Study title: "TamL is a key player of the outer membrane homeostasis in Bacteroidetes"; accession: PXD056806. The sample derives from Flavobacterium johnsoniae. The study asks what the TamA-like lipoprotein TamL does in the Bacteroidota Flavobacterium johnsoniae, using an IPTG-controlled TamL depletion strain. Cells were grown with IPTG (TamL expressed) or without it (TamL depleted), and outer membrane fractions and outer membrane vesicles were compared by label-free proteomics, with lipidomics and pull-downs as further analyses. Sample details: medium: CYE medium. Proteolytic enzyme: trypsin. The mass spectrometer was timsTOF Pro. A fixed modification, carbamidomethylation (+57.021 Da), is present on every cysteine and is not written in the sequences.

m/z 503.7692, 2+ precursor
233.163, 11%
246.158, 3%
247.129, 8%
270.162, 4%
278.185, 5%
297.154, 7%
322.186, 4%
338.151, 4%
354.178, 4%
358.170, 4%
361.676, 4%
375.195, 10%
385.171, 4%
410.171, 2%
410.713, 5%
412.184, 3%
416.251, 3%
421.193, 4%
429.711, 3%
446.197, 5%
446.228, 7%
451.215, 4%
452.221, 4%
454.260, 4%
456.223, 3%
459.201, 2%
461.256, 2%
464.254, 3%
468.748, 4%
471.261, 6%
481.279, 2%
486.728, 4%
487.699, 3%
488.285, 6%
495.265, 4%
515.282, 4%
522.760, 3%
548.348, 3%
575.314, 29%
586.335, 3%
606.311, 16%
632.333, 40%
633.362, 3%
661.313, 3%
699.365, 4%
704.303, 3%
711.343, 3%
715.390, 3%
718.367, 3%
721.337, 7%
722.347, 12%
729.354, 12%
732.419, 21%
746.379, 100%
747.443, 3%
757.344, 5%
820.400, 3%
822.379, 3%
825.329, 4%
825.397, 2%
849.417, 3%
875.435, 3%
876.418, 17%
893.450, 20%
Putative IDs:
1) LFNGSLEAR: 99%
Molecular formula: C44H71N13O14; Theoretical neutral mass: 1005.5243 Da; Error: -0.5 ppm; Cleavages seen: 6 of 8; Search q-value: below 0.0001; Order not shown by the fragments: N3-G4, A8-R9
Fragment annotation: 246.16 = y2 | 375.20 = y3 | 488.29 = y4 | 575.31 = y5 | 746.38 = y7 | 893.45 = y8 | 632.33 = b6 | 471.26 = y4-NH3 | 729.35 = y7-NH3 | 875.44 = y8-H2O | 876.42 = y8-NH3 | 358.17 = b3-NH3 | 233.16 = a2 | 495.27 = prec-NH3^2